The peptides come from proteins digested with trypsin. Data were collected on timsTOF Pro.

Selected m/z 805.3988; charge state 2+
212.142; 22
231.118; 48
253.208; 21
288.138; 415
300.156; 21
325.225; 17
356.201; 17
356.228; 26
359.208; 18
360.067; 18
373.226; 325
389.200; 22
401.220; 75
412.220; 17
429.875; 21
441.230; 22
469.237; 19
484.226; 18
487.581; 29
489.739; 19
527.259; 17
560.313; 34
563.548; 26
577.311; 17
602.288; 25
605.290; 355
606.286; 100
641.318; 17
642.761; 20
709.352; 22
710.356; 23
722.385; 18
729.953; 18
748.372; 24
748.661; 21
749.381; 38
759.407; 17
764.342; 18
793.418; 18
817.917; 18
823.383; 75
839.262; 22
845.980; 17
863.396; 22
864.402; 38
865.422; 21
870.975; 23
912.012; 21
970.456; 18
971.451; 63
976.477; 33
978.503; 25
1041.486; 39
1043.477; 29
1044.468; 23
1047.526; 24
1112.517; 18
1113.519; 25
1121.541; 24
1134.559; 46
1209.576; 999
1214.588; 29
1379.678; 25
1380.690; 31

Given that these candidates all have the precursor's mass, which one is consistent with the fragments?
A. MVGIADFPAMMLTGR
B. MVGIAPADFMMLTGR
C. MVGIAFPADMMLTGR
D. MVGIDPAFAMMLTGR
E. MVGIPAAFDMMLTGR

MVGIPAAFDMMLTGR, choice E. Matched ions (b and y): 7 for A, 9 for B, 8 for C, 7 for D and 11 for E.

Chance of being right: 99%
Assignments: 231.12 = b2, 288.14 = b3, 373.23 = a4, 401.22 = b4, 577.31 = y5, 605.29 = y11 2+, 823.38 = y7, 970.46 = y8, 1041.49 = y9, 1112.52 = y10, 1209.58 = y11, 1379.68 = y13, 1380.69 = y13 isotope